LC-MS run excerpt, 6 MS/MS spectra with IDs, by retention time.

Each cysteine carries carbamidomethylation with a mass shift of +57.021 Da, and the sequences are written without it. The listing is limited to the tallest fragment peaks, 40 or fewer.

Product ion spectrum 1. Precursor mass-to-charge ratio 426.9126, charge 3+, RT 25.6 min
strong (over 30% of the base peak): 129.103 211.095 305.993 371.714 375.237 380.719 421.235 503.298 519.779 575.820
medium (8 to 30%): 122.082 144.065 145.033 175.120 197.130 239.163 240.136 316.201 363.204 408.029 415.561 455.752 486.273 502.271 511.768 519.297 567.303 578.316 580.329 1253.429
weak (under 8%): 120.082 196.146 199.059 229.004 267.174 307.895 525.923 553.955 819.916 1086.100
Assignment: KKFDEKQSLR, probability 99%
Modifications: none
Source protein: Protein HEXIM1 (HEXIM1, O94992)
Fragment assignments: 421.235: parent-NH3+++, 503.298: y4, 129.103: b2++, 575.820: y9++, 375.237: y3, 380.719: y6++, 371.714: y6-H2O++, 175.120: y1, 511.768: y8++, 519.297: b4, 567.303: y9-NH3++, 486.273: y4-NH3, 316.201: y5++, 502.271: b4-NH3, 120.082: F immonium

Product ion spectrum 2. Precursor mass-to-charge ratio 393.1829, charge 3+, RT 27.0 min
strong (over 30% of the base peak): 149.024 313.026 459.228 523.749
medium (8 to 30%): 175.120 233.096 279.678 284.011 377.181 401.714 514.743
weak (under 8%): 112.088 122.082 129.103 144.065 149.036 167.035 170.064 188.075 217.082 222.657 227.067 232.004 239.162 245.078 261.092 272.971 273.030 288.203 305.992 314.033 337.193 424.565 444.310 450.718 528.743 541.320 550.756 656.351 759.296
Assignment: MEDEN[+0.9840]NRLR, probability 90% / MEDENN[+0.9840]RLR, probability 5%
Modifications: deamidation on N5
Source protein: Protein HEXIM1 (HEXIM1, O94992)
Fragment assignments (best match): 523.749: y8++, 459.228: y7++, 279.678: y4++, 401.714: y6++, 514.743: y8-H2O++, 233.096: a2, 175.120: y1, 337.193: y5++, 222.657: y3++, 656.351: y5-NH3, 261.092: b2, 450.718: y7-NH3++, 245.078: int(ED), 217.082: int(ED-CO), 288.203: y2, 227.067: int(ED-H2O), 541.320: y4-NH3, 112.088: R-NH3 immonium, 444.310: y3

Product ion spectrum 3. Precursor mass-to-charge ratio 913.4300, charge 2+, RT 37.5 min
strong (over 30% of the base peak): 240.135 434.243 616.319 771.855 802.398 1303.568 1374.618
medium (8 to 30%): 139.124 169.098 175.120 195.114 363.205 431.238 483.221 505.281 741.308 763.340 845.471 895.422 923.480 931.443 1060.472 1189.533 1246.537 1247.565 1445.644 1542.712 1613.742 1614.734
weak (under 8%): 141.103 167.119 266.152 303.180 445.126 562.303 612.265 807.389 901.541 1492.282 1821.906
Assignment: [+42.0106]-LGAPAAGGEEEWGQQQR, probability 99%
Modifications: acetylation on the N-terminus
Source protein: Protein HEXIM1 (HEXIM1, O94992)
Fragment assignments: 771.855: y14++, 1303.568: y11, 434.243: b5-H2O, 616.319: y5, 802.398: y6, 1374.618: y12, 240.135: int(APA), 363.205: b4-H2O, 195.114: b2-H2O, 1060.472: y8, 1246.537: y10, 169.098: int(AP), 1614.734: y15 13C, 931.443: y7, 505.281: b6-H2O, 1613.742: y15, 1189.533: y9, 431.238: y3, 1445.644: y13, 1542.712: y14, 483.221: int(PAAGGE), 175.120: y1, 763.340: y14-NH3++, 895.422: b10, 303.180: y2, 266.152: b3-H2O, 562.303: b7-H2O, 141.103: int(AP-CO)

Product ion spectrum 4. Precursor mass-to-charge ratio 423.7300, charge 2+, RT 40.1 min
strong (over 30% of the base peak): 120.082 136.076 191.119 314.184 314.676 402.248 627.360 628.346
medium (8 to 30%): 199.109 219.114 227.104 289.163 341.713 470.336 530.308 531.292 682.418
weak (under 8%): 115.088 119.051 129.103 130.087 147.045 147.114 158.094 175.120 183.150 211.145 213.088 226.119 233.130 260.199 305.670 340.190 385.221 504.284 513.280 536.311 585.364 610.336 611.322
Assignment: AFPQ[+0.9840]LGGR, probability 99%
Modifications: deamidation on Q4
Source protein: Protein HEXIM1 (HEXIM1, O94992)
Fragment assignments: 314.676: y6++, 628.346: y6, 402.248: y4, 191.119: a2, 120.082: F immonium, 531.292: y5, 227.104: int(PQ[+0.9840]), 289.163: y3, 199.109: int(PQ[+0.9840]-CO), 219.114: b2, 175.120: y1, 340.190: int(PQ[+0.9840]L), 158.094: y1-NH3, 611.322: y6-NH3, 385.221: y4-NH3

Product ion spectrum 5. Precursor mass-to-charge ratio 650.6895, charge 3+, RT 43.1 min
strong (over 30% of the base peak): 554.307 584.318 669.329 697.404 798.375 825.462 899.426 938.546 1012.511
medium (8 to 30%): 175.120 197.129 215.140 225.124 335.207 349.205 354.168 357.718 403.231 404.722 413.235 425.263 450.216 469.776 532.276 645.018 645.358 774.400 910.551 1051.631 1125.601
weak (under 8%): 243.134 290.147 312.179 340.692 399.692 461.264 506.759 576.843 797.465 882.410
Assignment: LRAENLQLLTEN[+0.9840]ELHR, probability 99%
Modifications: deamidation on N12
Source protein: Protein HEXIM1 (HEXIM1, O94992)
Fragment assignments: 899.426: y7, 825.462: b7, 669.329: y5, 938.546: b8, 584.318: b5, 1012.511: y8, 798.375: y6, 554.307: y4, 697.404: b6, 413.235: b7++, 175.120: y1, 910.551: a8, 1125.601: y9, 349.205: b6++, 469.776: b8++, 1051.631: b9, 215.140: int(LT), 425.263: y3, 450.216: y7++, 197.129: int(LT-H2O), 404.722: b7-NH3++, 645.018: parent-NH3+++, 225.124: int(EL-H2O), 340.692: b6-NH3++, 312.179: y2, 243.134: int(EL), 461.264: b8-NH3++, 797.465: a7, 399.692: y6++, 576.843: b10++, 506.759: y8++

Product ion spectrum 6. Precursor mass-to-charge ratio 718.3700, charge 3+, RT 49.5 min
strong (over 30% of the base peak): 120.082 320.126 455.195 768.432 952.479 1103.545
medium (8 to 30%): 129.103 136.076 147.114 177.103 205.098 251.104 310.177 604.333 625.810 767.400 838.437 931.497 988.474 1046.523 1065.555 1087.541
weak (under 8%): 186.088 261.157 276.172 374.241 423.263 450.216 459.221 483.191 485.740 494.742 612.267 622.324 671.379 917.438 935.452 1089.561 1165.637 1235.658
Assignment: FKTPEDAQAVINAYTEINK picked at isotope +1, probability 90%
Modifications: none
Source protein: La-related protein 7 (LARP7, Q4G0J3)
Fragment assignments: 120.082: F immonium, 952.479: y8, 1065.555: y9, 129.103: y1-H2O, 767.400: y6, 1087.541: b10, 136.076: Y immonium, 988.474: b9, 604.333: y5, 838.437: y7, 147.114: y1, 261.157: y2, 494.742: b9++, 917.438: b8, 935.452: y8-NH3, 374.241: y3, 276.172: b2, 186.088: int(NA), 612.267: int(PEDAQA), 459.221: b8++, 1235.658: y11, 450.216: b8-H2O++, 485.740: b9-H2O++

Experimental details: Sample from Homo sapiens. The proteins underwent trypsin digestion. The fragments were produced by HCD.